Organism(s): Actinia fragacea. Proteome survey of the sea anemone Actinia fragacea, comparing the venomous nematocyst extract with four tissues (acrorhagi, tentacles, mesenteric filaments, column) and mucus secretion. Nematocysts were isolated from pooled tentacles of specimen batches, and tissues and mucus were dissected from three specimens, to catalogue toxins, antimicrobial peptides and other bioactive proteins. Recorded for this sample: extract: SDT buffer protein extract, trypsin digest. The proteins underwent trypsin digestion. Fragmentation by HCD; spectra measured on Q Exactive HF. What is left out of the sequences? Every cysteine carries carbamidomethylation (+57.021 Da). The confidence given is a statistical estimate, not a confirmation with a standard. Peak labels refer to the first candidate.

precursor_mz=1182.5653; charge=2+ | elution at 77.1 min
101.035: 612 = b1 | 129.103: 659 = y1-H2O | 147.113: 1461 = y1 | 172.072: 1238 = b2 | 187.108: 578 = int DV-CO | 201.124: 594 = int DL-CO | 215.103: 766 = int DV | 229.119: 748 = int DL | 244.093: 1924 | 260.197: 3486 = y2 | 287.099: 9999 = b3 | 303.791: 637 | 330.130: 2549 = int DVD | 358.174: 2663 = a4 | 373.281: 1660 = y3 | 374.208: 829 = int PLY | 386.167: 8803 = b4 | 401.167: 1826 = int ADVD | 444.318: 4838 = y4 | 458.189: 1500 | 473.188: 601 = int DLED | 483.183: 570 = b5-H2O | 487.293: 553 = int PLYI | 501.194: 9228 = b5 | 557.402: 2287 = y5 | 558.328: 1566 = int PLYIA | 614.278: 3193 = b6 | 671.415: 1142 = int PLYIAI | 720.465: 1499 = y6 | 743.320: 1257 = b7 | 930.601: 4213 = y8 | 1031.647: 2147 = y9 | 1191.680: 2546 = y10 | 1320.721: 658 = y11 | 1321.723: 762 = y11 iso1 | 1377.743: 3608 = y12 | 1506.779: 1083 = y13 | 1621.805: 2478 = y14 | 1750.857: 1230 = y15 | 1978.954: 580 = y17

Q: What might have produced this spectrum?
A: (+43.01)-GADVDLEDEGECTPLYIAILK
Reliability: 85%
Alternative assignments: nothing close

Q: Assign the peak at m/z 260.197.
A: The ion y2 accounts for m/z 260.197: the last 2 residues (LK), charge 1+.

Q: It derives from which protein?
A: Myotrophin-like (LOC116307112, A0A6P8J7P5, Actinia tenebrosa), residues 57 to 77.

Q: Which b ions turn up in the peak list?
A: b1, b2, b3, b4, b5, b6 and b7.

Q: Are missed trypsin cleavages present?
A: No.